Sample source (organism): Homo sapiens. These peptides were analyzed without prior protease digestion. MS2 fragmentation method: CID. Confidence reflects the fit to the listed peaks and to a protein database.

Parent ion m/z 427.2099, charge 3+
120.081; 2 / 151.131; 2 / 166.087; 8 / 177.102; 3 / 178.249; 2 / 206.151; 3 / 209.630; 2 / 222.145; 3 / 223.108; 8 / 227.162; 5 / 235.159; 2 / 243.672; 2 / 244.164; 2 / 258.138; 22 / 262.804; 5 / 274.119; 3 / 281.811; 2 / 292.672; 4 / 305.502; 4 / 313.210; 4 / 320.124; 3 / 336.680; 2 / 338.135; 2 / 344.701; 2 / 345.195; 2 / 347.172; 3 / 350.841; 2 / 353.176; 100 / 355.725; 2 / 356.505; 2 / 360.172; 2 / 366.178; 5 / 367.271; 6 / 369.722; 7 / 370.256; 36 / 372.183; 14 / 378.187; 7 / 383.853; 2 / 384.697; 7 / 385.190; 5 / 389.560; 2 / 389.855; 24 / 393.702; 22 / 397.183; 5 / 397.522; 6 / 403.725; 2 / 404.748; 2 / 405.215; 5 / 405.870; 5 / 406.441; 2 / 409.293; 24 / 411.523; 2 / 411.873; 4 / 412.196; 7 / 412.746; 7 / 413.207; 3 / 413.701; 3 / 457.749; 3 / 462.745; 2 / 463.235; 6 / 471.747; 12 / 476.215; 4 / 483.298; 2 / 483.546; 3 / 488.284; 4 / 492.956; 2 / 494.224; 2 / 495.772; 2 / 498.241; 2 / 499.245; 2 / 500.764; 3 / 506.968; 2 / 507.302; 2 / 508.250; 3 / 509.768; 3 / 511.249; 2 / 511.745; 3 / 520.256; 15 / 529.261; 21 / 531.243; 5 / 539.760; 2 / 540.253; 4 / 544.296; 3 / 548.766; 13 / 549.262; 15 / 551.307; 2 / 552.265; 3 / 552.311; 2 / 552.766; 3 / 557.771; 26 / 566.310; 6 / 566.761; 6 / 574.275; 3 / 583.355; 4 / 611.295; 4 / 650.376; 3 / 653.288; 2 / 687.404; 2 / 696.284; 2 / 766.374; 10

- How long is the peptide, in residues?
  It has 11 residues.

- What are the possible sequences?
  RRRDSDGVDGF (0.99)

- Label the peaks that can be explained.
  120.08 (immonium F) | 166.09 (y1) | 223.11 (y2) | 235.16 (b3²⁺) | 292.67 (b4²⁺) | 313.21 (b2) | 320.12 (y3-H2O) | 338.14 (y3) | 384.70 (b6-H2O²⁺) | 385.19 (b6-NH3²⁺) | 393.70 (b6²⁺) | 413.21 (b7-H2O²⁺) | 413.70 (b7-NH3²⁺) | 462.75 (b8-H2O²⁺) | 463.24 (b8-NH3²⁺) | 471.75 (b8²⁺) | 476.22 (y5-H2O) | 494.22 (y5) | 520.26 (b9-H2O²⁺) | 529.26 (b9²⁺) | 548.77 (b10-H2O²⁺) | 549.26 (b10-NH3²⁺) | 557.77 (b10²⁺) | 696.28 (y7)